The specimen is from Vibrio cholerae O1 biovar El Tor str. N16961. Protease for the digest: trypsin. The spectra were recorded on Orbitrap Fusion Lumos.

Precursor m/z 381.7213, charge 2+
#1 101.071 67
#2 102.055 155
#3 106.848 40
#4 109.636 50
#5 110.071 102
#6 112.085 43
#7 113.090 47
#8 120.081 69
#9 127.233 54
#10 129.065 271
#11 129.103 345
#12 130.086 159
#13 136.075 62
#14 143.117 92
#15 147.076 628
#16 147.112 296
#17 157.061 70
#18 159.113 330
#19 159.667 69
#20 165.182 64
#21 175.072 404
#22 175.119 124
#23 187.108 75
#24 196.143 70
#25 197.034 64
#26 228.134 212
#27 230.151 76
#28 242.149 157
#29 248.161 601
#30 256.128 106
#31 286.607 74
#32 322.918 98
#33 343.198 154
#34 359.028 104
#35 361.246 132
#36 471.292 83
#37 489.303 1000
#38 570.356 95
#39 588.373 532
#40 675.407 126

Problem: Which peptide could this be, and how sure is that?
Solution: SSVGALTK
Certainty: 99%

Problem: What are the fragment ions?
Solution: y(1) (147.112); y(2) (248.161); y(3) (361.246); y(5) (489.303); y(6) (588.373); y(7) (675.407); b(2) (175.072); y(1)-H2O (129.103); y(1)-NH3 (130.086); y(2)-H2O (230.151); y(5)-H2O (471.292); y(6)-H2O (570.356); b(2)-H2O (157.061); b(3)-H2O (256.128); a(2) (147.076); internal GA-CO (101.071); internal GA (129.065); internal SV-CO (159.113); internal SV (187.108); internal VGA (228.134); internal GAL (242.149); internal GALT (343.198)